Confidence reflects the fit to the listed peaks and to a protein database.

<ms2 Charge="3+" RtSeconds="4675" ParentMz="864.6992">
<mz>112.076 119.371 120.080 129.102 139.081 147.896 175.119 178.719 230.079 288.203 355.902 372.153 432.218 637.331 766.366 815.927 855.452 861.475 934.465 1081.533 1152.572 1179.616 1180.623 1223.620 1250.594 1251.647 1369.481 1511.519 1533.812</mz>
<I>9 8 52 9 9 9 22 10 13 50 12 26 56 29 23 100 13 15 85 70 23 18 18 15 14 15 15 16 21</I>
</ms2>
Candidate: GGDAASSGTC(cam)SESSDAAFAPEFSDLR
Reliability: 90%
Alternative assignments: nothing close
Elemental formula: C105H158N30O45S | Error: +1.5 ppm | Bonds covered: 11 of 25 | Measured neutral mass: 2591.076 Da | Stretches of unproven order: G1-D3, S6-D15, F22-D24
Identified fragments:
120.080,Imm-F
175.119,y1
230.079,b3
288.203,y2
372.153,b5
432.218,y7^2
637.331,y5
766.366,y6
934.465,y8
1081.533,y9
1152.572,y10
1223.620,y11
1369.481,b15

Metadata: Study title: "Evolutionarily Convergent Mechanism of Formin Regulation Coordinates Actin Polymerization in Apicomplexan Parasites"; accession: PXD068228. Origin (species): Toxoplasma gondii ME49. Conditions of this sample: strain: ME49; extract: in-gel tryptic digest. Proteins were proteolysed with trypsin. What were the spectra measured on? Orbitrap Eclipse.